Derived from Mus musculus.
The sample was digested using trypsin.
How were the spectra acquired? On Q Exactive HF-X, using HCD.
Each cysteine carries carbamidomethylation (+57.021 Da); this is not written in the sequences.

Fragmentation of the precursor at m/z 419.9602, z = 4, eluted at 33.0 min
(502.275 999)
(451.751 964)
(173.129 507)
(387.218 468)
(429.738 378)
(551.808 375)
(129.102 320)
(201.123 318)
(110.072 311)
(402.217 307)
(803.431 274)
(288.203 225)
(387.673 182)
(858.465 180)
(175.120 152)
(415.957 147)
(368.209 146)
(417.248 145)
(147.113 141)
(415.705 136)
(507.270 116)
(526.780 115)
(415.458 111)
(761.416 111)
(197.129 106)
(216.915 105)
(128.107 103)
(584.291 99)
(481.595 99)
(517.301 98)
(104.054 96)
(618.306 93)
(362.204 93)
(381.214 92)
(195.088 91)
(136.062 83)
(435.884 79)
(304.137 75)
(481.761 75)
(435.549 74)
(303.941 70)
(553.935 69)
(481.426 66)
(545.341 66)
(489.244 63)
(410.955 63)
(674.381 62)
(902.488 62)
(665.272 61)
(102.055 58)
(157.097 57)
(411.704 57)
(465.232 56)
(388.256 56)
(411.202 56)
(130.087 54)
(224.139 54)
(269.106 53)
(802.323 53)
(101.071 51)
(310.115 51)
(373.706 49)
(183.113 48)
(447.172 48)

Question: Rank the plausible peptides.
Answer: QLMHN[Deamidated]GHPSEKEIR
Reliability: 98%

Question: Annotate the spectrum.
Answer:
- 101.071: a1
- 102.055: immonium E
- 104.054: immonium M
- 110.072: immonium H
- 175.120: y1
- 224.139: b2-H2O
- 288.203: y2
- 304.137: b5-H2O++
- 310.115: int. HN[Deamidated]G
- 381.214: y6++
- 415.458: precursor-H2O++++
- 415.705: precursor-NH3++++
- 415.957: precursor-NH3++++ isotope
- 417.248: y3
- 429.738: y7++
- 435.549: y11+++
- 435.884: y11+++ isotope
- 447.172: int. HN[Deamidated]GH
- 526.780: y9++
- 545.341: y4
- 584.291: y10++
- 665.272: b6-NH3
- 674.381: y5
- 761.416: y6
- 802.323: b7-NH3
- 858.465: y7

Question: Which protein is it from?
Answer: Spectrin beta chain, non-erythrocytic 1 (Sptbn1, Q62261), residues 914 to 927.